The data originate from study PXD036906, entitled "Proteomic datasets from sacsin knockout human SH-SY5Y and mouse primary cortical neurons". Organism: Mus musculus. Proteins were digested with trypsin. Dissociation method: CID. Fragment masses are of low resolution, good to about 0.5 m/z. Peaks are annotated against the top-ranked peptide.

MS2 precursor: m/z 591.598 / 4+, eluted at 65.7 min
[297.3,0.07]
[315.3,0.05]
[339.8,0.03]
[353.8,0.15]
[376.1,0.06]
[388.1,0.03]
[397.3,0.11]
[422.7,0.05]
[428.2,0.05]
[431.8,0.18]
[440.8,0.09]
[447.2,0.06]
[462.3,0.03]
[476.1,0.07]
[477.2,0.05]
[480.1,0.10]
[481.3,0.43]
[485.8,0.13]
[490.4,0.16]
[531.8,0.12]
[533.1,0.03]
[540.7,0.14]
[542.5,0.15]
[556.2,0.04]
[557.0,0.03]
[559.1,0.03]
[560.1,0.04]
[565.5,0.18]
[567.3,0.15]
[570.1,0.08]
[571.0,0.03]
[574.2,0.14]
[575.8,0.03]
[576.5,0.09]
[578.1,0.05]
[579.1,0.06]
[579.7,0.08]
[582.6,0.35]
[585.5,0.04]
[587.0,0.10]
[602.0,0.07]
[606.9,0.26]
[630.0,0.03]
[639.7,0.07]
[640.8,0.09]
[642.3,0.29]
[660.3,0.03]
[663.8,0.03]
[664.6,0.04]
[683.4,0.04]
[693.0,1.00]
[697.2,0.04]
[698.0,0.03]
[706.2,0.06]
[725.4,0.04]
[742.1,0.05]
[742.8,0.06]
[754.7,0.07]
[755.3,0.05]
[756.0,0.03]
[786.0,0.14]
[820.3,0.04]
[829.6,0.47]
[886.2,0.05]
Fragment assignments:
* 485.8 = y6^2
* 542.5 = y7^2
* 606.9 = y8^2
* 642.3 = y9^2
* 693.0 = y10^2
* 786.0 = y12^2
* 829.6 = y13^2
* 480.1 = b2
* 353.8 = b4^2
* 397.3 = b5^2
* 440.8 = b6^2
* 490.4 = b7^2
* 540.7 = b8^2
* 576.5 = b9^2
* 640.8 = b10^2
* 531.8 = b8-H2O^2
* 567.3 = b9-H2O^2
* 565.5 = a3
Assignment: [TMT6plex]-LHLLSSVTAELPEDK[TMT6plex]PR
Assignment confidence: 99%
Alternatives: none
Mods: a TMT 6/10/11-plex tag on the N-terminus and a TMT 6/10/11-plex tag on K15; Elemental formula: C100[13C]8H181N25[15N]2O31; Matched intensity: 55%; Protein: Queuine tRNA-ribosyltransferase accessory subunit 2 (Qtrt2, B8ZXI1); Location: 233-249; Taxon: Mus musculus; Measured neutral mass: 2362.363 Da